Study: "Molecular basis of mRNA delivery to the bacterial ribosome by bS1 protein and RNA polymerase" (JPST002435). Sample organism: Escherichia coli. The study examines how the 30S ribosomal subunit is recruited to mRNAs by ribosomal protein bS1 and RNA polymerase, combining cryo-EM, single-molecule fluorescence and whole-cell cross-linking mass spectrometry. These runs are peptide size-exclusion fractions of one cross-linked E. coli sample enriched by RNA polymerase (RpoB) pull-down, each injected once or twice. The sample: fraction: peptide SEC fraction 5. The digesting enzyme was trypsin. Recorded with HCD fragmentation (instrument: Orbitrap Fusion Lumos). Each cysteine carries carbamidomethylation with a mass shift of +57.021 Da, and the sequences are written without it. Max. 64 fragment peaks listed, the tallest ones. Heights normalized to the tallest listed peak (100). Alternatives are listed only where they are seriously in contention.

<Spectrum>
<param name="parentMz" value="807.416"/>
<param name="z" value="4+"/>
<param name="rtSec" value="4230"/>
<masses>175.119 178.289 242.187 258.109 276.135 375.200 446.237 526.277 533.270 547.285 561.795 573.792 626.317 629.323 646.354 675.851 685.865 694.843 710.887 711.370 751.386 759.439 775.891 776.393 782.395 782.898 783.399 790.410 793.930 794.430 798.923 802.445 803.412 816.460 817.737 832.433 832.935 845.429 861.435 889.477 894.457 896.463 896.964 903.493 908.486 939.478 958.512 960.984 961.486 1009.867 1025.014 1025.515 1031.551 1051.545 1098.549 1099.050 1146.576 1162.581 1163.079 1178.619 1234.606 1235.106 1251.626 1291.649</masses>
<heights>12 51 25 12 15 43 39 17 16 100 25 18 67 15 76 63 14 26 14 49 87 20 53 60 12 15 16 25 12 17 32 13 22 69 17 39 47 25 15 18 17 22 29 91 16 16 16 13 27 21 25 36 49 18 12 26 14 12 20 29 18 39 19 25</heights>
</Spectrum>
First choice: KHEIISEAE[Methyl]AEVAEIQEQFQSGLVTAGE[Methyl]R - tentative or KHE[Methyl]IISEAEAEVAEIQEQFQSGLVTAGE[Methyl]R - doubtful or KHEIISE[Methyl]AEAEVAEIQEQFQSGLVTAGE[Methyl]R - doubtful
Protein match: DNA-directed RNA polymerase subunit beta' (rpoC, P0A8T8)
Taxon: Escherichia coli
Precursor neutral mass: 3225.635 Da
Fragment annotation (first sequence):
y1 +R: 175.119
y3 +GE[Methyl]: 375.200
y4 +A: 446.237
y5 +T: 547.285
y6 +V: 646.354
y7 +L: 759.439
y8 +G: 816.460
y9 +S: 903.493
y10 +Q: 1031.551
y11 +F: 1178.619
y14²⁺ +QEQ: 782.395
b8: 908.486
b9 +E[Methyl]: 1051.545
b9²⁺: 526.277
b10²⁺ +A: 561.795
b11 +E: 1251.626
b11²⁺: 626.317
b12²⁺ +V: 675.851
b13²⁺ +A: 711.370
b14²⁺ +E: 775.891
b15²⁺ +I: 832.433
b16²⁺ +Q: 896.463
b17²⁺ +E: 960.984
b18²⁺ +Q: 1025.014
b19²⁺ +F: 1098.549
b20²⁺ +Q: 1162.581
b22²⁺ +SG: 1234.606
y6-NH3: 629.323
y16-H2O²⁺: 894.457
internal QE: 258.109
internal QF: 276.135
b14²⁺ 13C: 776.393
y14²⁺ 13C: 782.898
y14²⁺ 13C2: 783.399
b15²⁺ 13C: 832.935
b16²⁺ 13C: 896.964
b17²⁺ 13C: 961.486
b18²⁺ 13C: 1025.515
b19²⁺ 13C: 1099.050
b20²⁺ 13C: 1163.079
b22²⁺ 13C: 1235.106